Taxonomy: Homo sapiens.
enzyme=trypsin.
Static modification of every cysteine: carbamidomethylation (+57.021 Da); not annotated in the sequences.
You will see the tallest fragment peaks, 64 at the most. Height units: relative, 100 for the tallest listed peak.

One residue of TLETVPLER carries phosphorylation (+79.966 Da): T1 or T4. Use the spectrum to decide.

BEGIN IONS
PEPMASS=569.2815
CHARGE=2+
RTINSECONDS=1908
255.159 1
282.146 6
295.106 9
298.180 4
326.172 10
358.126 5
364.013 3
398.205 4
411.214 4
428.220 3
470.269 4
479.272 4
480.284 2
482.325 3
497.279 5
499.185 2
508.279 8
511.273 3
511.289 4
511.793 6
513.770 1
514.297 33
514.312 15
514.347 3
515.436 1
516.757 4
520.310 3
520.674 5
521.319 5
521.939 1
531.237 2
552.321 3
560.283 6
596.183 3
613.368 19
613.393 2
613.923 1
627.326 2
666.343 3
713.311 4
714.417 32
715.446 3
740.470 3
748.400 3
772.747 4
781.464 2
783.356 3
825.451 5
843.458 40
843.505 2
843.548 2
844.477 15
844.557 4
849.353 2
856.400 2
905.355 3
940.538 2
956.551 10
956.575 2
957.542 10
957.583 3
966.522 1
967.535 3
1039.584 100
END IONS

The answer is T1, corresponding to T[+79.9663]LETVPLER. Checked against y6 at 714.417, y7 at 843.458 and y8 at 956.551: T1 fits, no fit for T4.

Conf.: secure
Peak labels: [(295.106, "b2"), (298.180, "y5-H2O++"), (326.172, "b3-H3PO4"), (514.297, "y4"), (613.368, "y5"), (714.417, "y6"), (825.451, "y7-H2O"), (843.458, "y7"), (956.551, "y8")]